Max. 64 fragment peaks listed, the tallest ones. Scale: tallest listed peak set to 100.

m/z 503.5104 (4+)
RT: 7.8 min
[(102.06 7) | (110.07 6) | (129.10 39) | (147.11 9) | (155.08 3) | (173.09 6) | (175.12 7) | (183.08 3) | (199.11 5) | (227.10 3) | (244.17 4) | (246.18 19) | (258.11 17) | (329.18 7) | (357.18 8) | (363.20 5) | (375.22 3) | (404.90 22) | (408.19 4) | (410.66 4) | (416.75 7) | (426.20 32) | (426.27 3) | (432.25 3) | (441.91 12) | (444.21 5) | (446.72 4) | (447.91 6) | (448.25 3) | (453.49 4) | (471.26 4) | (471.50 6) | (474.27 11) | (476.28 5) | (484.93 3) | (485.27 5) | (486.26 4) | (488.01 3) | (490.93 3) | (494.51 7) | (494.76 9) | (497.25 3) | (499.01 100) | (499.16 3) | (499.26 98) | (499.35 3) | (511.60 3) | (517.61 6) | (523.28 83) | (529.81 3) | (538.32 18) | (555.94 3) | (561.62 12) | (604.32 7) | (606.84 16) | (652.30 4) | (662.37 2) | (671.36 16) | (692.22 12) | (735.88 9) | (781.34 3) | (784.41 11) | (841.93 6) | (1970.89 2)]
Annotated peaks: y(1) +R = 175.12 | y(3) +ST = 363.20 | y(4) +I = 476.28 | y(7)^2+ +RTV = 416.75 | y(8)^2+ +D = 474.27 | y(9)^2+ +K = 538.32 | y(10)^2+ +H = 606.84 | y(10)^3+ = 404.90 | y(11)^2+ +E = 671.36 | y(11)^3+ = 447.91 | y(12)^2+ +E = 735.88 | y(12)^3+ = 490.93 | y(13)^2+ +P = 784.41 | y(13)^3+ = 523.28 | y(14)^2+ +D = 841.93 | y(14)^3+ = 561.62 | y(15)^3+ +K = 604.32 | y(15)^4+ = 453.49 | b(3) +EAK = 329.18 | b(4) +D = 444.21 | y(9)-NH3^2+ = 529.81 | y(11)-H2O^2+ = 662.37 | b(2)-H2O = 183.08 | b(4)-H2O = 426.20 | b(6)-H2O = 652.30 | b(7)-H2O = 781.34 | a(1) = 102.06 | a(2) = 173.09 | prec-H2O^4+ = 499.01 | prec-NH3^4+ = 499.26 | internal-PE-CO = 199.11 | internal-PE = 227.10 | Imm-H = 110.07
Putative peptide: EAKDPEEHKDRTVISTR (99%)
Precursor error: -0.3 ppm
Cleavages seen: 12 of 16
Taxon: Akkermansia muciniphila
Observed mass: 2010.012 Da
Order taken from the database: E1-A2, R11-V13, S15-T16

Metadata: The origin of the sample is Akkermansia muciniphila ATCC BAA-835. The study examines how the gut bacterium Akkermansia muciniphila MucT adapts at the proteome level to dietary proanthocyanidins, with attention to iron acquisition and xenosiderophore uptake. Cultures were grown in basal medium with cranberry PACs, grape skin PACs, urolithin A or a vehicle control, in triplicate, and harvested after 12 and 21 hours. Experimental condition: strain: MucT (ATCC BAA-835); material: cells; medium: basal medium; treatment: vehicle control; time: 21 h. Digestion: trypsin. The mass spectrometer used was Orbitrap Exploris 480, with HCD as the fragmentation method.